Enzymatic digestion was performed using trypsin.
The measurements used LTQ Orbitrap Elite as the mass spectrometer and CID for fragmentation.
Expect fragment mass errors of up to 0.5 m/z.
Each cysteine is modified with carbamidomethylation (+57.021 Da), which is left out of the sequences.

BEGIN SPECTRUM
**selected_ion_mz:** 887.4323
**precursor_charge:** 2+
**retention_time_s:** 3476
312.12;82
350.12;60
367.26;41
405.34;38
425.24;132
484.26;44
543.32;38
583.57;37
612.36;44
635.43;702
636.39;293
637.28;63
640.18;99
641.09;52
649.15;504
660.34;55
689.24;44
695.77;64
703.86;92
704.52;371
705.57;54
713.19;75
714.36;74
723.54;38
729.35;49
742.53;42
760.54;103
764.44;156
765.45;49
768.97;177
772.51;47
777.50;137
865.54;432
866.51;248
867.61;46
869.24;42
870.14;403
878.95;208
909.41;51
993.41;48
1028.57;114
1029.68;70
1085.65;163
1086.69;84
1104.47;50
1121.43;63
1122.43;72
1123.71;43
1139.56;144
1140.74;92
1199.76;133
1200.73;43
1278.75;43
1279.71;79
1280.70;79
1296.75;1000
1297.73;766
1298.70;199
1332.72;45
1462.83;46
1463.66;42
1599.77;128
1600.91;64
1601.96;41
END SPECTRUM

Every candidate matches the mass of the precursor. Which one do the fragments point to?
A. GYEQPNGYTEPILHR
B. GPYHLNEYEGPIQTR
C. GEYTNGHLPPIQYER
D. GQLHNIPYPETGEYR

Candidate A. Ion matches (b and y): 19 for A, 3 for B, 3 for C and 3 for D.

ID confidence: near certain, 99%
Interpreted peaks: 312.12 y2+, 350.12 b3+, 425.24 y3+, 543.32 y9++, 635.43 y5+, 636.39 y5+ iso1, 649.15 y11++, 689.24 b6+, 703.86 y12-H2O++, 729.35 b7-NH3+, 764.44 y6+, 765.45 y6+ iso1, 777.50 y13++, 865.54 y7+, 866.51 y7+ iso1, 909.41 b8+, 993.41 b9-NH3+, 1028.57 y8+, 1029.68 y8+ iso1, 1085.65 y9+, 1086.69 y9+ iso1, 1121.43 b10-H2O+, 1122.43 b10-NH3+, 1139.56 b10+, 1140.74 b10+ iso1, 1199.76 y10+, 1200.73 y10+ iso1, 1278.75 y11-H2O+, 1279.71 y11-NH3+, 1280.70 y11-NH3+ iso1, 1296.75 y11+, 1297.73 y11+ iso1, 1332.72 b12-NH3+, 1462.83 b13+, 1463.66 b13+ iso1, 1599.77 b14+, 1600.91 b14+ iso1